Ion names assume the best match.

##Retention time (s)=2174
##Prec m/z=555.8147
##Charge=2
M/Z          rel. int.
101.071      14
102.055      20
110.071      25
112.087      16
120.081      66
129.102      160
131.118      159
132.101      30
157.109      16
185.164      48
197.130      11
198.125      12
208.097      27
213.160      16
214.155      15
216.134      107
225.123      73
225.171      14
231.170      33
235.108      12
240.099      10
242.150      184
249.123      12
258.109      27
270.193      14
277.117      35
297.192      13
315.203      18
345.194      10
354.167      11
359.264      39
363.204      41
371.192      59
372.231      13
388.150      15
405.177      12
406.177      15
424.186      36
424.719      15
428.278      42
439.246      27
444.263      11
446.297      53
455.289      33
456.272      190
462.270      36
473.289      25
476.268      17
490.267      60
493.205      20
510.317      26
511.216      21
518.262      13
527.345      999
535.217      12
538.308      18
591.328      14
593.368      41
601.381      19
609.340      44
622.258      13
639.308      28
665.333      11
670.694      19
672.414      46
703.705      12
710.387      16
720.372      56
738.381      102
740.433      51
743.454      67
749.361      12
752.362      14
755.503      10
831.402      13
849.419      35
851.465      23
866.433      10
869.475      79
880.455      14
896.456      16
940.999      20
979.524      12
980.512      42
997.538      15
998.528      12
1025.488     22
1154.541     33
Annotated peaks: {"y1": 132.101, "y2": 231.170, "y3": 359.264, "y4": 446.297, "y5": 593.368, "y6": 740.433, "y7": 869.475, "y8": 997.538, "b2": 242.150, "b3": 371.192, "b4": 518.262, "b5": 665.333, "b6": 752.362, "b7": 880.455, "b8": 979.524, "b8++": 490.267, "y2-H2O": 213.160, "y7-H2O": 851.465, "y8-NH3": 980.512, "b2-NH3": 225.123, "b3-NH3": 354.167, "a2": 214.155, "SKV-H2O internal": 297.192, "SKV internal": 315.203, "FSK-H2O internal": 345.194, "FSK internal": 363.204, "QEF internal": 405.177, "EFF-H2O internal": 406.177, "EFF internal": 424.186, "FSKV internal": 462.270, "EFFS internal": 511.216, "Imm-Q": 101.071, "Imm-E": 102.055, "Imm-F": 120.081}
Possible identities: {"LQEFFSKVL": "99%"}
Backbone bonds with an ion: 8 of 8 | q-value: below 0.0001 | Organism: Akkermansia muciniphila | Order not fixed by the main ion series: none

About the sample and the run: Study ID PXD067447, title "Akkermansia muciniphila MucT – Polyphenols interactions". The sample was sourced from Akkermansia muciniphila ATCC BAA-835. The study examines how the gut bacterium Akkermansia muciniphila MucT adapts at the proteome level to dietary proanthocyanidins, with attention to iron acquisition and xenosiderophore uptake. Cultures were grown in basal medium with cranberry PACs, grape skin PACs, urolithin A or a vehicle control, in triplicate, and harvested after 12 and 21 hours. The peptides come from proteins digested with trypsin. Run on Orbitrap Exploris 480, fragmented with HCD.